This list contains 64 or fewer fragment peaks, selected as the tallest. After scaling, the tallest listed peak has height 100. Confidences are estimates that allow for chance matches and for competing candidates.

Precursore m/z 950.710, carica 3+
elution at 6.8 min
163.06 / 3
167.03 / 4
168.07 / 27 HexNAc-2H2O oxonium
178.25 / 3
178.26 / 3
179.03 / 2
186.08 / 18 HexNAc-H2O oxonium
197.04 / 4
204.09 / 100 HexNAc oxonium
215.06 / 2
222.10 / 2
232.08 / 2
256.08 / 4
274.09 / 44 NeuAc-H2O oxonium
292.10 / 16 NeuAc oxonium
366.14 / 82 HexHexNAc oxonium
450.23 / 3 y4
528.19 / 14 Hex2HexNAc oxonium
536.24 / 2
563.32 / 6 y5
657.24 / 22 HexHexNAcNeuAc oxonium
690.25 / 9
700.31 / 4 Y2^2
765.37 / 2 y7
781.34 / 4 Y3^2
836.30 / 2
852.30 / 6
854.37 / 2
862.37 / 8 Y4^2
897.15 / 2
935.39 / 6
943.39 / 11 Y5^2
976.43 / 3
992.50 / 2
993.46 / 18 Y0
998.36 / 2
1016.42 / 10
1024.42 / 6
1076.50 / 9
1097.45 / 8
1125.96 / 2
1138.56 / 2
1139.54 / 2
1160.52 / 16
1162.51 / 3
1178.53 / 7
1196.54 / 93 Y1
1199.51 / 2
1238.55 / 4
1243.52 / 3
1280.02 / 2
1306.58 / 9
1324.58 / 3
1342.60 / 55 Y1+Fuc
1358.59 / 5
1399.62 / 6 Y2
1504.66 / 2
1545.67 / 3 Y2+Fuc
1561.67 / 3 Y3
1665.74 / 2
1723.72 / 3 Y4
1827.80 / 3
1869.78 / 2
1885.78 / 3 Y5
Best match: N[+1856.6556]NSDISSTR, 90%
Modifications: an N-glycan of composition HexNAc3Hex5Fuc1NeuAc1 on N1 | Calculated mass: 2849.1079 Da | Explained intensity: 77% | Cleavages seen: 3 of 8 | From protein: Immunoglobulin heavy constant mu (IGHM, P01871) | Position in protein: 46-54 | Protein's organism: Homo sapiens | Residues the ladder does not order: S3-D4, S6-R9

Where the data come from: organism=Homo sapiens. Conditions of this sample: material: blood plasma IgG; clinical group: healthy control. Digestion enzyme: trypsin. Instrument and fragmentation method: Orbitrap Fusion Lumos, HCD.